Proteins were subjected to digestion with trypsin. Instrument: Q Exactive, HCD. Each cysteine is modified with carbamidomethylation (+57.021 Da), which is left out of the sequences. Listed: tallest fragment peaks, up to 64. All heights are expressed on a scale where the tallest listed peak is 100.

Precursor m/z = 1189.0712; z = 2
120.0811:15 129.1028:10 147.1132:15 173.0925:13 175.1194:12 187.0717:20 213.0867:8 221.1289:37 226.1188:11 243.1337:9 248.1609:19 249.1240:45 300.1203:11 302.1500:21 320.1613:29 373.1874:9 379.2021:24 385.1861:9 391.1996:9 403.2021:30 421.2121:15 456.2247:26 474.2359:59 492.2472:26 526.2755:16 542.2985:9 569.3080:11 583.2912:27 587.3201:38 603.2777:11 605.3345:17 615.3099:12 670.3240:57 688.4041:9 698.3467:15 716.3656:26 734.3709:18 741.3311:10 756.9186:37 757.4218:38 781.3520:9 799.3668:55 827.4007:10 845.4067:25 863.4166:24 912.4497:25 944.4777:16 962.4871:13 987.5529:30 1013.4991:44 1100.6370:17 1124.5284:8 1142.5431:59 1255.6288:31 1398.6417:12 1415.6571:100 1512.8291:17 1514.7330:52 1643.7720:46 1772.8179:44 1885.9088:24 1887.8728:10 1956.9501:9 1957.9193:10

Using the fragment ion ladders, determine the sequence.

The precursor's neutral mass is 2376.128 Da, given m/z 1189.0712 and charge 2+.

y series from the C-terminal end, starting value H2O + H+ (19.018):
y1 147.1132: +128.0954 = K
y2 248.1609: +101.0477 = T
y3 379.2021: +131.0412 = M
y4 526.2755: +147.0734 = F
y5 583.2912: +57.0157 = G
y6 670.3240: +87.0328 = S
y7 799.3668: +129.0428 = E
y8 912.4497: +113.0829 = L/I
y9 1013.4991: +101.0494 = T
y10 1142.5431: +129.0440 = E
y11 1255.6288: +113.0857 = L/I
y12 1415.6571: +160.0283 = C(+57.02)
y13 1514.7330: +99.0759 = V
y14 1643.7720: +129.0390 = E
y15 1772.8179: +129.0459 = E
y16 1885.9088: +113.0909 = L/I
y17 1956.9501: +71.0413 = A
Going from the last y ion to the whole peptide (MH+): 420.19 = unidentified residues

Reading from the N-terminal end, the b series starts at a proton (1.007):
b2 249.1240: +248.1167 = tentatively F + T, order unknown
b3 320.1613: +71.0373 = A
b4 421.2121: +101.0508 = T
b5 492.2472: +71.0351 = A
b6 605.3345: +113.0873 = L/I
b7 734.3709: +129.0364 = E
b8 863.4166: +129.0457 = E
b9 962.4871: +99.0705 = V

Combined: {248.1167}ATALEEVCLETLESGFMTK. These steps give only the mass of each gap. Any L could be I.

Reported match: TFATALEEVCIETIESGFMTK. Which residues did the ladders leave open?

248.1167: TF, 248.116 by calculation
The whole peptide comes to 2376.123 Da, against 2376.128 measured.

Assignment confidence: confident, 99%
Annotated peaks:
| m/z | ion |
|---|---|
| 120.0811 | immonium F |
| 129.1028 | y1-18 |
| 147.1132 | y1 |
| 173.0925 | internal AT |
| 221.1289 | a2 |
| 243.1337 | internal LE |
| 248.1609 | y2 |
| 249.1240 | b2 |
| 302.1500 | b3-18 |
| 320.1613 | b3 |
| 379.2021 | y3 |
| 391.1996 | internal FATA |
| 403.2021 | b4-18 |
| 421.2121 | b4 |
| 474.2359 | b5-18 |
| 492.2472 | b5 |
| 526.2755 | y4 |
| 583.2912 | y5 |
| 587.3201 | b6-18 |
| 605.3345 | b6 |
| 670.3240 | y6 |
| 716.3656 | b7-18 |
| 734.3709 | b7 |
| 781.3520 | y7-18 |
| 799.3668 | y7 |
| 845.4067 | b8-18 |
| 863.4166 | b8 |
| 912.4497 | y8 |
| 944.4777 | b9-18 |
| 962.4871 | b9 |
| 1013.4991 | y9 |
| 1124.5284 | y10-18 |
| 1142.5431 | y10 |
| 1255.6288 | y11 |
| 1398.6417 | y12-17 |
| 1415.6571 | y12 |
| 1514.7330 | y13 |
| 1643.7720 | y14 |
| 1772.8179 | y15 |
| 1885.9088 | y16 |
| 1956.9501 | y17 |